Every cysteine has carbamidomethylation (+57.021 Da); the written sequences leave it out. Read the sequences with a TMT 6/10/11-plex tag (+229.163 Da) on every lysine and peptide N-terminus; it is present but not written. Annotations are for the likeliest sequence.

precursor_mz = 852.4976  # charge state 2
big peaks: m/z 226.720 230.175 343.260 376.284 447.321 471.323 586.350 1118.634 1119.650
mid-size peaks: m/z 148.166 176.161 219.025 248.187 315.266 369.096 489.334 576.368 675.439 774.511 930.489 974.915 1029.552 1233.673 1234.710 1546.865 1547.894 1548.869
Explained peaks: b3 at 586.35, whole tag at 230.18, y9 at 1118.63, b1 at 343.26, y2 at 447.32, b2 at 471.32, y1 at 376.28, y9 isotope at 1119.65, b7 at 930.49, a1 at 315.27, y4 at 675.44, y10 at 1233.67, y3 at 576.37, y5 at 774.51, b8 at 1029.55
Putative IDs:
* IQN(+0.98)GGTEVVEAK	confident, 99%
PTMs: deamidation on N3
Calculated mass: 1702.9507 Da
Intensity explained: 68%
Bond coverage: 8 of 11
Measured neutral mass: 1702.981 Da
Order not shown by the fragments: G4-E7

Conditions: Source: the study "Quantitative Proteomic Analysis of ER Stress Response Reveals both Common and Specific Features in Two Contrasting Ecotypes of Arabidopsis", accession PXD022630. Taxonomy: Arabidopsis thaliana. Whole 9-day-old seedlings treated 12 h with 5 µg/mL tunicamycin or untreated; urea lysis, TCA precipitation, trypsin digestion, TMT labelling, high-pH reverse-phase fractionation, nanoLC-MS/MS on Q Exactive Plus. Sample details: material: whole seedlings. The protease here was trypsin. The experiment used HCD for fragmentation.